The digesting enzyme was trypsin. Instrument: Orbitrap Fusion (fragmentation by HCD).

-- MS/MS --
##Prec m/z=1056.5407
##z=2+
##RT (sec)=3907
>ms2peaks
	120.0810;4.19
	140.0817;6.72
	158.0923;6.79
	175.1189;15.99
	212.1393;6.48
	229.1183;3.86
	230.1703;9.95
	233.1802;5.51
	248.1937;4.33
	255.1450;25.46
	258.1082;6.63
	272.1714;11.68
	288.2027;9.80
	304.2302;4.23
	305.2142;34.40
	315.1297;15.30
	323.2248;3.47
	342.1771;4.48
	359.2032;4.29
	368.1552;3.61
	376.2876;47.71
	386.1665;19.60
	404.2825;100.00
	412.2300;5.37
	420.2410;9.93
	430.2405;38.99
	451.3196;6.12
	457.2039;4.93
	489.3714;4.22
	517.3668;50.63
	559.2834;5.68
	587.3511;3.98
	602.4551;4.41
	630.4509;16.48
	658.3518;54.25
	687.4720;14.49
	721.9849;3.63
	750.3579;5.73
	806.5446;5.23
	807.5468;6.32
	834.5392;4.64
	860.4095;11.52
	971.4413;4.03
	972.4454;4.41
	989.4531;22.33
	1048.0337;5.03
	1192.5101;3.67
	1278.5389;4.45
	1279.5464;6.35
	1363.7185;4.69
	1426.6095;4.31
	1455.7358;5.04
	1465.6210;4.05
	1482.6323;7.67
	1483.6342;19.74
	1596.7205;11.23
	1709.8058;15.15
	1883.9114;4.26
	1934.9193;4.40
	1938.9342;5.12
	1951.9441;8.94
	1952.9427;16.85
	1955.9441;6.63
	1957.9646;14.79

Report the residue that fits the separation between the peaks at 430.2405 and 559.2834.
The distance between the peaks is 129.0429, which fits the residue mass of glutamate (E), 129.0426.

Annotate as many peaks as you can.
175.1189 = y1 +R | 272.1714 = y2 +P | 359.2032 = y3 +S | 430.2405 = y4 +A | 559.2834 = y5 +E | 658.3518 = y6 +V | 860.4095 = y8 +SD | 989.4531 = y9 +E | 1278.5389 = y12 +SSD | 1482.6323 = y14 +GF | 404.2825 = b1 +[TMTpro]-V | 517.3668 = b2 +L | 630.4509 = b3 +L | 687.4720 = b4 +G | 834.5392 = b5 +F | 158.0923 = y1-NH3 | 255.1450 = y2-NH3 | 342.1771 = y3-NH3 | 412.2300 = y4-H2O | 971.4413 = y9-H2O | 376.2876 = a1 | 489.3714 = a2 | 602.4551 = a3 | 806.5446 = a5 | 1048.0337 = prec-NH3(2+) | 229.1183 = int. VE | 120.0810 = imm(F) | 305.2142 = cleaved tag | 972.4454 = y9-H2O+i | 1279.5464 = y12+i

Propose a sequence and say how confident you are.
[TMTpro]-VLLGFSSDESDVEASPR [almost certain]

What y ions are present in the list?
y1, y2, y3, y4, y5, y6, y8, y9, y12 and y14.